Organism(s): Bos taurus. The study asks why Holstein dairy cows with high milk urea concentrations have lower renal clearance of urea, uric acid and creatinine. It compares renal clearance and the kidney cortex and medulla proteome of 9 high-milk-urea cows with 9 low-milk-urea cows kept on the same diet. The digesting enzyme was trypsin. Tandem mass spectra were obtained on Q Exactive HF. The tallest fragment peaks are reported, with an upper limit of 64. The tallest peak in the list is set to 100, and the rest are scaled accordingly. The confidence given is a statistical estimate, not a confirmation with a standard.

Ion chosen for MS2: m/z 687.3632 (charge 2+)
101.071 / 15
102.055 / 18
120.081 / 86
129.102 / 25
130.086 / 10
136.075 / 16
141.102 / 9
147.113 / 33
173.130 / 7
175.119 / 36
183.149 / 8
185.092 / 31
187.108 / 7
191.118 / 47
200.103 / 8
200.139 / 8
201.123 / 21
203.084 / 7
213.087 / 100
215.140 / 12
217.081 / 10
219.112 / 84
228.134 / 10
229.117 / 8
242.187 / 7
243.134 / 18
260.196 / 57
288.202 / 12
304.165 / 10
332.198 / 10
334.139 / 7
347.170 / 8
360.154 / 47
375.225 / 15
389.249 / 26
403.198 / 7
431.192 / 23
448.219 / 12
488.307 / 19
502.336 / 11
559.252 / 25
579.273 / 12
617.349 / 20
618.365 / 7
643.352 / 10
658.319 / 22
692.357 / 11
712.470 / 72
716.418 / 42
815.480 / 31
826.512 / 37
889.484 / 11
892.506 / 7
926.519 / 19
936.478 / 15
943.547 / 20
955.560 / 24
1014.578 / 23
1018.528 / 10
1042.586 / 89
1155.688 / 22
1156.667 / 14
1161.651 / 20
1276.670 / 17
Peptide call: PDFAQVVELDLK (highly likely)
Modifications: none; Molecular formula: C63H100N14O20; Calculated mass: 1372.7238 Da; Backbone bonds with an ion: 11 of 11; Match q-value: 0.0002; Source protein: Cytoplasmic aconitate hydratase (ACO1, Q0VCU1); Position in protein: 353-364; Residues the ladder does not order: none
Peaks accounted for: 147.113 = y1 | 260.196 = y2 | 375.225 = y3 | 488.307 = y4 | 617.349 = y5 | 716.418 = y6 | 815.480 = y7 | 943.547 = y8 | 1014.578 = y9 | 1161.651 = y10 | 1276.670 = y11 | 213.087 = b2 | 360.154 = b3 | 431.192 = b4 | 559.252 = b5 | 658.319 = b6 | 129.102 = y1-H2O | 130.086 = y1-NH3 | 242.187 = y2-H2O | 926.519 = y8-NH3 | 185.092 = a2 | 403.198 = a4 | 191.118 = int(FA-CO) | 200.103 = int(AQ) | 200.139 = int(QV-CO) | 201.123 = int(VE-CO) | 215.140 = int(EL-CO) | 219.112 = int(FA) | 228.134 = int(QV) | 229.117 = int(VE) | 243.134 = int(EL) | 334.139 = int(DFA) | 347.170 = int(FAQ) | 101.071 = Imm-Q | 102.055 = Imm-E | 120.081 = Imm-F